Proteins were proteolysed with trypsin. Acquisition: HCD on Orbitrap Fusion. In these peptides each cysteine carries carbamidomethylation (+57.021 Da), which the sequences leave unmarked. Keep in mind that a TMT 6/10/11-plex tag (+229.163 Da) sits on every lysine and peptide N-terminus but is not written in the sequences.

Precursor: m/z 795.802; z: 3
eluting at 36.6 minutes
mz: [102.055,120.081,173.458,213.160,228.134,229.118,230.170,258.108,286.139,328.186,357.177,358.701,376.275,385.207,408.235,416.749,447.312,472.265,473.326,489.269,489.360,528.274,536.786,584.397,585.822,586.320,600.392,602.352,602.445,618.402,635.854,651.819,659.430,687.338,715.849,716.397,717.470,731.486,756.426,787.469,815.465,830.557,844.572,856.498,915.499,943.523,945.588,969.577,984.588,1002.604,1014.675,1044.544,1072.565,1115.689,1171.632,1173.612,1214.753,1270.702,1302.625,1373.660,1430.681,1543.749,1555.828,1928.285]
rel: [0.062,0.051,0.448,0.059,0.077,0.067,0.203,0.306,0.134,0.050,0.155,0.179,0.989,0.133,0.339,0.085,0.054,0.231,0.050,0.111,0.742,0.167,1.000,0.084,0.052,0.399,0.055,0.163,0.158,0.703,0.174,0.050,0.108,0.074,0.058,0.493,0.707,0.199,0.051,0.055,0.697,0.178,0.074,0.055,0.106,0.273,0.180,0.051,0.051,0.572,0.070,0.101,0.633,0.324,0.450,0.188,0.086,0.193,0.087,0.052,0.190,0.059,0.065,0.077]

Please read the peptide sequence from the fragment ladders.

Precursor m/z 795.802 at 3+ works out to 2384.384 Da neutral mass.

From the C-terminus, the y series, with water plus one proton (19.018) as its origin:
y1 376.275: +357.257 = K(+229.16)
y2 489.360: +113.085 = L/I
y3 618.402: +129.042 = E
y4 717.470: +99.068 = V
y5 830.557: +113.087 = L/I
y6 945.588: +115.031 = D
y7 1002.604: +57.016 = G
y8 1115.689: +113.085 = L/I
y9 1214.753: +99.064 = V
Gap from the last y ion to MH+: 1170.64 = unidentified residues

b series, read from the N-terminus, beginning at a proton (1.007):
b2 489.269: +488.262 = maybe C(+57.02) + V, or M + Q, after taking off the terminal +229.16; order not shown
b3 602.352: +113.083 = L/I
b4 716.397: +114.045 = N
b5 815.465: +99.068 = V
b6 943.523: +128.058 = Q
b7 1072.565: +129.042 = E
b8 1171.632: +99.067 = V
b9 1270.702: +99.070 = V
b 1555.828: +285.126 = maybe E + R; order not shown

Together the steps give [gap 488.262]LNVQEVVLGDLVELK, with each open stretch written as its mass. L is written for L/I.

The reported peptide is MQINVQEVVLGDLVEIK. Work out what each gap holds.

Gap 488.262 -> (+229.16)-MQ (488.262)
The peptide's calculated mass is 2384.375 Da.

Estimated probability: 99%
Explained peaks: 376.275 (y1 +K); 489.360 (y2 +I); 618.402 (y3 +E); 717.470 (y4 +V); 830.557 (y5 +L); 945.588 (y6 +D); 1002.604 (y7 +G); 1115.689 (y8 +L); 1214.753 (y9 +V); 489.269 (b2 +MQ); 602.352 (b3 +I); 716.397 (b4 +N); 815.465 (b5 +V); 943.523 (b6 +Q); 1072.565 (b7 +E); 1171.632 (b8 +V); 1270.702 (b9 +V); 1555.828 (b12 +LGD); 600.392 (y3-H2O); 984.588 (y7-H2O); 787.469 (a5); 213.160 (int(VL)); 228.134 (int(IN)); 229.118 (int(EV)); 258.108 (int(QE)); 286.139 (int(LGD)); 328.186 (int(EVV)); 357.177 (int(VQE)); 385.207 (int(VLGD)); 102.055 (immonium E); 230.170 (cleaved tag)
Likely also present: LLQTDDEEEAGLLELLK (3+), giving 584.397 (b3); 602.445 (y3); 731.486 (y4); 844.572 (y5); 915.499 (b6); 1014.675 (y7); 1044.544 (b7); 1302.625 (b9); 1373.660 (b10); 1430.681 (b11)